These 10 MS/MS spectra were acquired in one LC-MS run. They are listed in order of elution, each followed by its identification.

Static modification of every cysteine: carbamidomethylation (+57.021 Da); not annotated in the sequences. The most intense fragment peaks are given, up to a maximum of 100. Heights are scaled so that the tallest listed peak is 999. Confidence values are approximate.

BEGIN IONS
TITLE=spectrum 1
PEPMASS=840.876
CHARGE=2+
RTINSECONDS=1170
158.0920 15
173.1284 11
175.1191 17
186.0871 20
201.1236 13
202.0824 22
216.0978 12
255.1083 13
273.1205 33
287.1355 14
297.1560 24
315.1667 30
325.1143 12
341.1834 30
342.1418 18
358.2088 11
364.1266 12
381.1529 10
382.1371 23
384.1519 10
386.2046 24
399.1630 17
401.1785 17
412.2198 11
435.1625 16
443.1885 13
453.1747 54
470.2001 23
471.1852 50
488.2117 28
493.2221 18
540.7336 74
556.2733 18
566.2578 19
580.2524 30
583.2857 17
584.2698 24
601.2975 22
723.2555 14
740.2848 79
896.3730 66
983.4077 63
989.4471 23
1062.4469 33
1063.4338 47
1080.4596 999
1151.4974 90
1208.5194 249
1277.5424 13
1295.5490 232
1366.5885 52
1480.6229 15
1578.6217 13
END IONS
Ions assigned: {"175.12": "y1 +R", "493.22": "y4 +GCT", "580.25": "y5 +S", "740.28": "y6 +C", "896.37": "y8 +GV", "983.41": "y9 +S", "1080.46": "y10 +P", "540.73": "y10 2+", "1151.50": "y11 +A", "1208.52": "y12 +G", "1295.55": "y13 +S", "1366.59": "y14 +A", "1480.62": "y15 +N", "201.12": "b2 +IS", "315.17": "b3 +N", "386.20": "b4 +A", "601.30": "b7 +SGA", "158.09": "y1-NH3", "723.26": "y6-NH3", "1062.45": "y10-H2O", "1063.43": "y10-NH3", "1277.54": "y13-H2O", "297.16": "b3-H2O", "583.29": "b7-H2O", "584.27": "b7-NH3", "173.13": "a2", "358.21": "a4", "186.09": "int(NA)", "202.08": "int(SN)", "216.10": "int(ASG)", "255.11": "int(SNA-H2O)", "273.12": "int(SNA)", "287.14": "int(ASGA)", "341.18": "int(PSGV)"}
ID: ISNASGAPSGVCSGCTR
ID confidence: firm
Close rivals: nothing close

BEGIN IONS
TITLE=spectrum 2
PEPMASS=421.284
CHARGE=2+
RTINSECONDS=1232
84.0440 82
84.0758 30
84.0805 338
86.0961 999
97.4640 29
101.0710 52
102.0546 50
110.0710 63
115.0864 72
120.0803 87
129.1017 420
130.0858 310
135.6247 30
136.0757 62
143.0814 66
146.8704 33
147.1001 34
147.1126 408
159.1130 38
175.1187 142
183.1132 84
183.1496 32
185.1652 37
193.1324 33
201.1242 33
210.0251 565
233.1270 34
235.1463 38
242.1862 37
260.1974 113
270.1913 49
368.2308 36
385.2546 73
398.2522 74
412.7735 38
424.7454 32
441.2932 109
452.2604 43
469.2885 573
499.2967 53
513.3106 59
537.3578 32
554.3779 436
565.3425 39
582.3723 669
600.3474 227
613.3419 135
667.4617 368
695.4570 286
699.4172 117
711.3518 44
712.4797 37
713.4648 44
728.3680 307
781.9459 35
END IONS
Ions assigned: {"147.11": "y1 +K", "260.20": "y2 +L", "270.19": "b2 +RL", "398.25": "b3 +Q", "469.29": "b4 +A", "235.15": "b4 2+", "582.37": "b5 +L", "695.46": "b6 +L", "129.10": "y1-H2O", "130.09": "y1-NH3", "242.19": "y2-H2O", "452.26": "b4-NH3", "565.34": "b5-NH3", "441.29": "a4", "554.38": "a5", "667.46": "a6", "412.77": "precursor-NH3 2+", "84.04": "Imm-Q-NH3", "84.08": "Imm-K-NH3", "86.10": "Imm-L/I", "101.07": "Imm-Q"}
ID: RLQALLK
ID confidence: good
Close rivals: nothing close

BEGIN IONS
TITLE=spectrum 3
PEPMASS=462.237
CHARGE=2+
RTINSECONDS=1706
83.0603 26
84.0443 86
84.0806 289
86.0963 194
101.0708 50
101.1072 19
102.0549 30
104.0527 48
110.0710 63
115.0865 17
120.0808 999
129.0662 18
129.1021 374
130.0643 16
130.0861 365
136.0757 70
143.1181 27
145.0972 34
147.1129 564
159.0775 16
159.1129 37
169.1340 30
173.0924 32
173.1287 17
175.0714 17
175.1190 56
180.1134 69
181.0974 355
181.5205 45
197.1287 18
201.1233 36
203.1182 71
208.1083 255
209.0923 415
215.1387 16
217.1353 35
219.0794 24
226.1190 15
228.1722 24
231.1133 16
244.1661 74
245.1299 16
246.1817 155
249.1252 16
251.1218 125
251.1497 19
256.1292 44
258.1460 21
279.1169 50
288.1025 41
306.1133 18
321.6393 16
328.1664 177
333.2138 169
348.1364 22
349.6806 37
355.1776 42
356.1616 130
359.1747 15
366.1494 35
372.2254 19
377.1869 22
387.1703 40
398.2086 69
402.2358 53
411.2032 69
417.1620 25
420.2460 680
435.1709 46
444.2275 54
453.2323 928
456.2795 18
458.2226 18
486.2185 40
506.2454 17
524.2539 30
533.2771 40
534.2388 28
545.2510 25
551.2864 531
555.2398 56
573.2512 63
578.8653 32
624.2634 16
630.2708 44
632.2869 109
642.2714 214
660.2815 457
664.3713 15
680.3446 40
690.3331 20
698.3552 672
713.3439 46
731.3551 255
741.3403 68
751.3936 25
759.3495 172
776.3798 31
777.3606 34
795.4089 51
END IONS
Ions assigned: {"147.11": "y1 +K", "246.18": "y2 +V", "333.21": "y3 +S", "420.25": "y4 +S", "551.29": "y5 +M", "698.36": "y6 +F", "349.68": "y6 2+", "795.41": "y7 +P", "398.21": "y7 2+", "226.12": "b2 +QP", "777.36": "b7", "129.10": "y1-H2O", "130.09": "y1-NH3", "228.17": "y2-H2O", "402.24": "y4-H2O", "533.28": "y5-H2O", "680.34": "y6-H2O", "208.11": "b2-H2O", "209.09": "b2-NH3", "355.18": "b3-H2O", "356.16": "b3-NH3", "486.22": "b4-H2O", "573.25": "b5-H2O", "660.28": "b6-H2O", "759.35": "b7-H2O", "101.07": "a1", "453.23": "precursor-H2O 2+", "175.07": "int(SS)", "217.14": "int(PF-CO)", "219.08": "int(MS)", "245.13": "int(PF)", "251.12": "int(FM-CO)", "279.12": "int(FM)", "288.10": "int(MSS-H2O)", "306.11": "int(MSS)", "348.14": "int(FMS-H2O)", "366.15": "int(FMS)", "84.04": "Imm-Q-NH3", "84.08": "Imm-K-NH3", "101.11": "Imm-K", "104.05": "Imm-M", "120.08": "Imm-F"}
ID: QPFMSSVK
ID confidence: firm
Close rivals: nothing close

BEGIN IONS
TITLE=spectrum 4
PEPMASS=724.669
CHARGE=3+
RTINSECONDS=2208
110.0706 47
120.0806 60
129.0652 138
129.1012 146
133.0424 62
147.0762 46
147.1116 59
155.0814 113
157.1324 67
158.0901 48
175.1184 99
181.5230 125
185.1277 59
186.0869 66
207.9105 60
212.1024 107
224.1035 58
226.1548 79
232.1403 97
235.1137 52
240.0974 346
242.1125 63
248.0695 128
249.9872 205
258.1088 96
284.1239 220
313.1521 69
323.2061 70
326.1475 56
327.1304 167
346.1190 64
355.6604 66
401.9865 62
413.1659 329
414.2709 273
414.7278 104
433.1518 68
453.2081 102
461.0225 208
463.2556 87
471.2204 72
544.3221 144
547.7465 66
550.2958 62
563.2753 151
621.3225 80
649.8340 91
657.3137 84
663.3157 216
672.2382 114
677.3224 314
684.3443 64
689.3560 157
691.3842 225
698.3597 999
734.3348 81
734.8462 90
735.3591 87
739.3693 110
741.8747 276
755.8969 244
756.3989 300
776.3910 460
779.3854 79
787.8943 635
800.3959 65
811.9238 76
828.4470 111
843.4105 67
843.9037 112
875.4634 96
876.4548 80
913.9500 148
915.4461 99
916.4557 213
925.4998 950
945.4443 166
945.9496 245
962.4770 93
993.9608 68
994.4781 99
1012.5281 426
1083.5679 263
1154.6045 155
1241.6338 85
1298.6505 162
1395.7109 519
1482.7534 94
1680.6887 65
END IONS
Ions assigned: {"175.12": "y1 +R", "544.32": "y4 +QQL", "691.38": "y5 +F", "828.45": "y6 +H", "414.73": "y6 2+", "925.50": "y7 +P", "463.26": "y7 2+", "1012.53": "y8 +S", "1083.57": "y9 +A", "1154.60": "y10 +A", "1241.63": "y11 +S", "621.32": "y11 2+", "1298.65": "y12 +G", "649.83": "y12 2+", "1395.71": "y13 +P", "698.36": "y13 2+", "1482.75": "y14 +S", "741.87": "y14 2+", "258.11": "b2 +EQ", "158.09": "y1-NH3", "689.36": "y13-H2O 2+", "240.10": "b2-H2O", "327.13": "b3-H2O", "672.24": "b6-H2O", "155.08": "int(PG)", "186.09": "int(NA)", "224.10": "int(SPG-H2O)", "242.11": "int(SPG)", "248.07": "int(SC)", "313.15": "int(ASPG)", "346.12": "int(CNA)", "433.15": "int(SCNA)", "471.22": "int(PGSAAS)", "110.07": "Imm-H", "120.08": "Imm-F", "133.04": "Imm-C(cam)"}
ID: EQSCNASPGSAASPHFQQLR
ID confidence: firm
Close rivals: nothing close
Likely interfering peptide: LAPGEEPPKEM[Oxidation]TVVNTTEGR, charge 3, m/z 724.36; its peaks: b2 185.13, y2 232.14, y5 563.28, y6 677.32, y7 776.39, y8 875.46

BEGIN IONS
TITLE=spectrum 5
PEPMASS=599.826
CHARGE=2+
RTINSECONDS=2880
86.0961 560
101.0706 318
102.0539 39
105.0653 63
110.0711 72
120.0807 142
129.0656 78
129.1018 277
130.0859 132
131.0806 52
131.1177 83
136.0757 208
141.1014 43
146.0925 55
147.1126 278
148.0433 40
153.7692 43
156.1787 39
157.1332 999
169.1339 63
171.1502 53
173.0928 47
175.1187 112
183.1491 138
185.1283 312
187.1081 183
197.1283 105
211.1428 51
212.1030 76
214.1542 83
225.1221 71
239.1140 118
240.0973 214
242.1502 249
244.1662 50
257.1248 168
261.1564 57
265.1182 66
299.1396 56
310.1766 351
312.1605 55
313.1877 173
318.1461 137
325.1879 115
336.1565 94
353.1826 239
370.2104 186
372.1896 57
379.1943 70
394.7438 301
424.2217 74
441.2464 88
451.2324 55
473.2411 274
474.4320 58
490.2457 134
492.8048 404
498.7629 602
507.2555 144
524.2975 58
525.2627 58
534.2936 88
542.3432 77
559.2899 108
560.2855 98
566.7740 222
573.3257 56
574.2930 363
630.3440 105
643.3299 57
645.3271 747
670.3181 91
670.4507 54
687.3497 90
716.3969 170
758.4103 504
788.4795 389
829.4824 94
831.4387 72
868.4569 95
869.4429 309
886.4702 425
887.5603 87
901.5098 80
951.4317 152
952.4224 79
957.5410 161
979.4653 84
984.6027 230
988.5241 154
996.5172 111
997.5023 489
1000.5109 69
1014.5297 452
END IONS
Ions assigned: {"147.11": "y1 +K", "310.18": "y2 +Y", "473.24": "y3 +Y", "574.29": "y4 +T", "645.33": "y5 +A", "758.41": "y6 +I", "886.47": "y7 +Q", "1014.53": "y8 +Q", "185.13": "b2 +AI", "313.19": "b3 +Q", "441.25": "b4 +Q", "129.10": "y1-H2O", "130.09": "y1-NH3", "868.46": "y7-H2O", "869.44": "y7-NH3", "996.52": "y8-H2O", "997.50": "y8-NH3", "498.76": "y8-H2O 2+", "424.22": "b4-NH3", "157.13": "a2", "173.09": "int(AT)", "214.15": "int(IQ-CO)", "242.15": "int(IQ)", "257.12": "int(QQ)", "265.12": "int(TY)", "318.15": "int(ATY-H2O)", "336.16": "int(ATY)", "370.21": "int(IQQ)", "86.10": "Imm-L/I", "101.07": "Imm-Q", "136.08": "Imm-Y"}
ID: AIQQIATYYK
ID confidence: firm
Close rivals: nothing close

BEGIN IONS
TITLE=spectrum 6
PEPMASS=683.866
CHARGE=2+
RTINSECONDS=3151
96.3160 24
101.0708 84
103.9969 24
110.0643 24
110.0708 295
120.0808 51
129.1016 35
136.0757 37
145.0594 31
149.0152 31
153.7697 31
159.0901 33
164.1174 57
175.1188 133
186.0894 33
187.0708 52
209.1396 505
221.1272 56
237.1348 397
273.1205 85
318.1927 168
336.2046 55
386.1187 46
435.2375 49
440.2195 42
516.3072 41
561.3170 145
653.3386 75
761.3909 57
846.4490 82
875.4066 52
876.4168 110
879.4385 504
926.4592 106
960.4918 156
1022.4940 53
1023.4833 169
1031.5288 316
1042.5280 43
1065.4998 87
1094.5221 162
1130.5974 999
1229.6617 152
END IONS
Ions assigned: {"175.12": "y1 +R", "561.32": "y4 +TVW", "846.45": "y7 +GLD", "960.49": "y8 +N", "1031.53": "y9 +A", "1130.60": "y10 +V", "1229.66": "y11 +V", "237.13": "b2 +HV", "336.20": "b3 +V", "318.19": "b3-H2O", "209.14": "a2", "186.09": "int(AN)", "110.07": "Imm-H", "159.09": "Imm-W"}
ID: HVVANGLDTVWR
ID confidence: firm
Close rivals: nothing close

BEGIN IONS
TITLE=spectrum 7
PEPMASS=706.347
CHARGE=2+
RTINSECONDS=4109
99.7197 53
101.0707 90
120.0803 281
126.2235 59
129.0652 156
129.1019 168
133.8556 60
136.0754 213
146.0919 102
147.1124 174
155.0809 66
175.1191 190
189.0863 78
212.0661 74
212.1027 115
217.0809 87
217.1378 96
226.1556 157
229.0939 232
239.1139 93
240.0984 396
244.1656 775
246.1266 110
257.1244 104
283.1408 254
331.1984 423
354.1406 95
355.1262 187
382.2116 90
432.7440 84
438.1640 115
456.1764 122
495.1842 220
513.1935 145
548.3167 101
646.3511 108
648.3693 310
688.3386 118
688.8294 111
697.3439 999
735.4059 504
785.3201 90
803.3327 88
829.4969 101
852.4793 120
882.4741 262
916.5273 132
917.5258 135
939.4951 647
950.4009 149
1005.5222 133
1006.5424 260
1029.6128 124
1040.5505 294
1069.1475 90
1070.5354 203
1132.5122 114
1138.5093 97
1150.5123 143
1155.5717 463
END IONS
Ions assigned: {"147.11": "y1 +K", "244.17": "y2 +P", "331.20": "y3 +S", "648.37": "y6 +GFL", "735.41": "y7 +S", "882.47": "y8 +F", "939.50": "y9 +G", "1040.55": "y10 +T", "1155.57": "y11 +D", "257.12": "b2 +QQ", "129.10": "y1-H2O", "226.16": "y2-H2O", "239.11": "b2-H2O", "240.10": "b2-NH3", "354.14": "b3-H2O", "355.13": "b3-NH3", "456.18": "b4-NH3", "513.19": "b5-NH3", "803.33": "b8-H2O", "950.40": "b9-H2O", "1150.51": "b11-H2O", "101.07": "a1", "697.34": "precursor-H2O 2+", "189.09": "int(DT-CO)", "217.08": "int(DT)", "120.08": "Imm-F"}
ID: QQDTGFSGFLSPK
ID confidence: firm
Close rivals: nothing close

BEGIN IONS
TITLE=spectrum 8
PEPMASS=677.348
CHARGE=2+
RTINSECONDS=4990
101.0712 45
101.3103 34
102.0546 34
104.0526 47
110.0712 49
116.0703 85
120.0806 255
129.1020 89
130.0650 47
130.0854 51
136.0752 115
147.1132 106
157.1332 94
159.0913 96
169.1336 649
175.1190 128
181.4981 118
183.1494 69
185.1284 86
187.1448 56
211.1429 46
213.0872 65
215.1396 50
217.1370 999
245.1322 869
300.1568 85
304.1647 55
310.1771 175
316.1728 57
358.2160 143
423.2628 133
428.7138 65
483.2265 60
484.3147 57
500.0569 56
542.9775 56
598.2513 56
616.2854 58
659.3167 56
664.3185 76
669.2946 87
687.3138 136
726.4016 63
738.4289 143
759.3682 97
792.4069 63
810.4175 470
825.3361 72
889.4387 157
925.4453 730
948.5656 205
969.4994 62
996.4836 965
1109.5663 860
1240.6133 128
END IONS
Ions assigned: {"147.11": "y1 +K", "310.18": "y2 +Y", "423.26": "y3 +L", "810.42": "y7", "925.45": "y8 +D", "996.48": "y9 +A", "1109.57": "y10 +L", "1240.61": "y11 +M", "245.13": "b2 +LM", "358.22": "b3 +L", "129.10": "y1-H2O", "130.09": "y1-NH3", "792.41": "y7-H2O", "217.14": "a2", "157.13": "int(LA-CO)", "185.13": "int(LA)", "300.16": "int(LAD)", "316.17": "int(MLA)", "104.05": "Imm-M", "136.08": "Imm-Y", "159.09": "Imm-W"}
ID: LMLADGGSWLYK
ID confidence: firm
Close rivals: nothing close

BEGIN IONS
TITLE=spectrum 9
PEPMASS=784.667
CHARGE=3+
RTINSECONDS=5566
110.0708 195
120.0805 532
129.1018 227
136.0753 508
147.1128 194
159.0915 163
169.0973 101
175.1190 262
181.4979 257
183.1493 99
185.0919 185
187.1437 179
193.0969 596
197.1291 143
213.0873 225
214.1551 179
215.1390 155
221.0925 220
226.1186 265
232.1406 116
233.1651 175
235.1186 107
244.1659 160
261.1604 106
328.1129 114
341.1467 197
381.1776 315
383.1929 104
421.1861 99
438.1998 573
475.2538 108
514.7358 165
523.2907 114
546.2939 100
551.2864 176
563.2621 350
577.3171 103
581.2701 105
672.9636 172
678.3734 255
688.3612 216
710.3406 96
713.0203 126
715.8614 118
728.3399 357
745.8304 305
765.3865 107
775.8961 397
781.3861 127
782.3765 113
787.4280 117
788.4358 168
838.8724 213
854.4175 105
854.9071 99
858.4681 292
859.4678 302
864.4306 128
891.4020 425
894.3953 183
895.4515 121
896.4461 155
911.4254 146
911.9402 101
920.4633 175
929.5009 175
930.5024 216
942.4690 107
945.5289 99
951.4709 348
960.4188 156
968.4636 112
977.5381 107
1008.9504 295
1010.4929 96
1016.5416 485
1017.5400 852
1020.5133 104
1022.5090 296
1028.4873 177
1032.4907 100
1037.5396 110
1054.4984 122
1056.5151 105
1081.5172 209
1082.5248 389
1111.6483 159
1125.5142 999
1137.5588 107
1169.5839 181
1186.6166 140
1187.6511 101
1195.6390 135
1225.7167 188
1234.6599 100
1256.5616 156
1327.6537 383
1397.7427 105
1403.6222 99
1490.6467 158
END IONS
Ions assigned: {"175.12": "y1 +R", "232.14": "y2 +G", "581.27": "y5 +GYE", "728.34": "y6 +F", "891.40": "y7 +Y", "514.74": "y8 2+ +H", "1125.51": "y9 +P", "563.26": "y9 2+", "1256.56": "y10 +M", "1403.62": "y11 +F", "1490.65": "y12 +S", "745.83": "y12 2+", "838.87": "y13 2+ +W", "960.42": "y15 2+ +DQ", "1008.95": "y16 2+ +P", "672.96": "y16 3+", "221.09": "b2 +GY", "894.40": "y14-NH3 2+", "193.10": "a2", "328.11": "int(DPD)", "341.15": "int(PDQ)", "421.19": "int(WSF)", "110.07": "Imm-H", "120.08": "Imm-F", "136.08": "Imm-Y", "159.09": "Imm-W"}
ID: GYDPDQWSFMPHYFGYEGR
ID confidence: firm
Close rivals: nothing close

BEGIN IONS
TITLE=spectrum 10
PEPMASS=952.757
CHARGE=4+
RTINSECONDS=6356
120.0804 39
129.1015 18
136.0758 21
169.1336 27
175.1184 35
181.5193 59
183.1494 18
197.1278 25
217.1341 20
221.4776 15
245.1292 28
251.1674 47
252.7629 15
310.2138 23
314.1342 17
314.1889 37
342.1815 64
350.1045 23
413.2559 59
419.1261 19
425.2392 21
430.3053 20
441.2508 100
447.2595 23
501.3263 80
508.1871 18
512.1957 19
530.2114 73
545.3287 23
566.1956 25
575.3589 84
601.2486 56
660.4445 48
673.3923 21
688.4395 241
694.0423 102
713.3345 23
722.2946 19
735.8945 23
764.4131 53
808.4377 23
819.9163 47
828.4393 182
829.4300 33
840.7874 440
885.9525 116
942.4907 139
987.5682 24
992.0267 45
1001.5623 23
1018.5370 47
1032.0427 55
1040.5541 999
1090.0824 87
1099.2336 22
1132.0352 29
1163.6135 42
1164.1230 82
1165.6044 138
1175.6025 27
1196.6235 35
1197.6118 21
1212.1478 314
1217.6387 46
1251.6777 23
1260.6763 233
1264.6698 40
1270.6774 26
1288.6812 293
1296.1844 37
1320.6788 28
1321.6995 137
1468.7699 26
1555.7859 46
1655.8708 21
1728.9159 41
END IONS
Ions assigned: {"175.12": "y1 +R", "501.33": "y4 +IGR", "251.17": "y4 2+", "735.89": "y14 2+", "764.41": "y15 2+ +G", "1655.87": "y16 +Q", "828.44": "y16 2+", "885.95": "y17 2+ +D", "942.49": "y18 2+ +L", "992.03": "y19 2+ +V", "1040.55": "y20 2+ +P", "694.04": "y20 3+", "1090.08": "y21 2+ +V", "1163.61": "y22 2+ +F", "1212.15": "y23 2+ +P", "808.44": "y23 3+", "1260.68": "y24 2+ +P", "840.79": "y24 3+", "1296.18": "y25 2+ +A", "575.36": "b5", "688.44": "b6 +I", "1001.56": "b9 +PTD", "1217.64": "b11 +TD", "1288.68": "b12 +A", "1728.92": "b16", "314.19": "y2-NH3", "1196.62": "y11-NH3", "819.92": "y16-NH3 2+", "1032.04": "y20-NH3 2+", "1251.68": "y24-H2O 2+", "1270.68": "b12-H2O", "660.44": "a6", "169.13": "int(VP-CO)", "197.13": "int(VP)", "217.13": "int(PF-CO)", "245.13": "int(PF)", "310.21": "int(PVL)", "314.13": "int(PTD)", "342.18": "int(PPF)", "425.24": "int(PVLD)", "441.25": "int(PPFV)", "447.26": "int(LVAY)", "530.21": "int(PTDTD)", "601.25": "int(PTDTDA)", "120.08": "Imm-F", "136.08": "Imm-Y", "1164.12": "y22 2+ iso1"}
ID: KLVAYIPTDTDAPPFVPVLDQGGSLPIVCGADIGRR
ID confidence: good
Close rivals: nothing close

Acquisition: Source organism: Toxoplasma gondii ME49. The protein sample was treated with trypsin for digestion. The experiment used Orbitrap Eclipse as its mass spectrometer.